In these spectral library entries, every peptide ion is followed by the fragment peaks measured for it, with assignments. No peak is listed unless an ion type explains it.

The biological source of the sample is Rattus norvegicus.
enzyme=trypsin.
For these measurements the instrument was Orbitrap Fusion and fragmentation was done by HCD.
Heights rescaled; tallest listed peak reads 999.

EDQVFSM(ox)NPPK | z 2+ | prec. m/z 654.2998
120.081[475] [imm. F]  129.102[210] [y1-18]  130.086[75] [y1-17]  147.113[172] [y1]  217.081[104] [a2]
227.066[164] [b2-18]  244.167[128] [y2]  341.219[543] [y3]  355.124[483] [b3-18]  373.133[356] [b3]
454.189[98] [b4-18]  455.260[83] [y4]  602.292[116] [y5]  625.326[164] [y6-64]  689.326[485] [y6]
772.398[316] [y7-64]  836.397[999] [y7]  935.464[320] [y8]
Match probability: 99%

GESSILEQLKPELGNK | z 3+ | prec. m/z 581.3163
129.102[438] [y1-18]  130.087[60] [y1-17]  147.113[151] [y1]  159.076[999] [a2]  173.129[87] [int. SI-28]
175.071[69] [int. SS]  187.071[822] [b2]  199.180[80] [int. IL-28]  201.124[58] [int. SI]  215.139[68] [int. LE-28]
217.081[61] [int. ES]  227.176[77] [int. IL]  242.149[60] [int. QL]  243.134[116] [int. LE]  256.094[62] [b3-18]
258.109[64] [int. EQ]  270.146[233] [int. SSI-18]  274.104[93] [b3]  288.156[145] [int. SSI]  318.178[117] [y3]
343.126[112] [b4-18]  371.192[177] [int. LEQ]  431.261[115] [y4]  484.280[77] [int. ILEQ]  504.794[58] [y9-18^2+]
505.293[79] [y9-17^2+]  513.799[106] [y9^2+]  569.314[132] [y10-18^2+]  575.313[63] [precursor-18^3+]  578.324[229] [y10^2+]
634.863[761] [y11^2+]  640.336[69] [y6-17]  657.357[751] [y6]  691.404[325] [y12^2+]  734.922[317] [y13^2+]
778.438[723] [y14^2+]  785.456[291] [y7]  898.536[154] [y8]  1009.571[112] [y9-17]  1026.593[184] [y9]
1155.634[220] [y10]  1268.711[134] [y11]
Match probability: 99%